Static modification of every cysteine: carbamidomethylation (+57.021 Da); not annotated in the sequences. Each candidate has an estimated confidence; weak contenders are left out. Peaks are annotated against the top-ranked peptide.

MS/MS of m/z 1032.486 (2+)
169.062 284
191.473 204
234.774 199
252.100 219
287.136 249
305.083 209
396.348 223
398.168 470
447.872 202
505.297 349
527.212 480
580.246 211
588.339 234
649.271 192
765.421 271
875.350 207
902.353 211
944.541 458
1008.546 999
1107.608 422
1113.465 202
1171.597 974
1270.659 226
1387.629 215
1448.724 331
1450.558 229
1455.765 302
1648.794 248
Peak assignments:
m/z 169.062: b(2)-H2O
m/z 287.136: int. GTQ
m/z 398.168: b(4)-H2O
m/z 505.297: y(5)
m/z 527.212: b(5)-H2O
m/z 588.339: y(6)-CH4SO
m/z 765.421: y(7)
m/z 875.350: b(8)-H2O
m/z 944.541: y(10)-CH4SO
m/z 1008.546: y(10)
m/z 1107.608: y(11)-CH4SO
m/z 1113.465: b(10)
m/z 1171.597: y(11)
m/z 1448.724: y(13)
m/z 1455.765: y(14)-CH4SO
m/z 1648.794: y(15)
Proposed peptide: EGTQEANYYGSVIM[Oxidation]GSTIK
Confidence in the match: 90%
Other contenders: none
Mods: oxidation on M14 | Calculated mass: 2062.9517 Da | Backbone bonds with an ion: 7 of 18 | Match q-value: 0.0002 | Protein's organism: Sordaria macrospora

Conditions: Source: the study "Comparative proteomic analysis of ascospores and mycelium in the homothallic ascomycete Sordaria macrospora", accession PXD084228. Sample source (organism): Sordaria macrospora. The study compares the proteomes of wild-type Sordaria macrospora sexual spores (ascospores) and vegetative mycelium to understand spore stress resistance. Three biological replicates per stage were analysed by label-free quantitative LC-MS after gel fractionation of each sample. The sample: genotype: wild type; medium: SWG medium. Enzyme: trypsin. The instrument in this experiment was Q Exactive HF; ions were fragmented by HCD.